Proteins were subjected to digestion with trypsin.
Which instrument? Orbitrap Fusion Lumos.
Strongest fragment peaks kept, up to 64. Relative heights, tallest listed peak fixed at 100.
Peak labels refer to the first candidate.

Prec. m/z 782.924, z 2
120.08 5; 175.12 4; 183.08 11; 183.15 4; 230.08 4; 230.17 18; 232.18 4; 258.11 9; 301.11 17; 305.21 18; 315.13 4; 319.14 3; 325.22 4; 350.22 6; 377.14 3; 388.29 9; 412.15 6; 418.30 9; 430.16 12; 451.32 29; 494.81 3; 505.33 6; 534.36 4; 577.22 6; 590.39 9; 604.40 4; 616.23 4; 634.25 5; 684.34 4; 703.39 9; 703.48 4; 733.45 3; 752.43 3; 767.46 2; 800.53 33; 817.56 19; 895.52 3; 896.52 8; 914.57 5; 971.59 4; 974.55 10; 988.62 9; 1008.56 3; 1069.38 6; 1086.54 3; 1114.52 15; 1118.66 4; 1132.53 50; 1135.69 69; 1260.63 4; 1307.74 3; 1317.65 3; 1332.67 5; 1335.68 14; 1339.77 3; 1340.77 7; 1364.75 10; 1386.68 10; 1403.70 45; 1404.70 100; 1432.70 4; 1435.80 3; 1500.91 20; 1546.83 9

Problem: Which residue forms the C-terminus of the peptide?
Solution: K, that is, lysine.

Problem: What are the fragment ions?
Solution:
Imm-F	120.08
b2-H2O	183.08
int GGD	230.08
b3	258.11
int AGGD	301.11
tag ion	305.21
b4	315.13
int FGN	319.14
int GGDF	377.14
b5-H2O	412.15
b5	430.16
y1	451.32
y6++	494.81
b6	577.22
y2-NH3	590.39
b7-H2O	616.23
b7	634.25
y3-NH3	703.48
y4-NH3	800.53
y4	817.56
y5-NH3	914.57
y6-NH3	971.59
y6	988.62
a11	1086.54
b11	1114.52
y7-NH3	1118.66
y7	1135.69
y9	1307.74
y10	1364.75
y11	1435.80

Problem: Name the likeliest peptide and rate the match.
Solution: {"[+42.0106]-SAGGDFGNPLRK[+304.2071]": 0.99}

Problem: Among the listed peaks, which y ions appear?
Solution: y1, y4, y6, y7, y9, y10 and y11.

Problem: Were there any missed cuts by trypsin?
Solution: 1, on the C-terminal side of R11.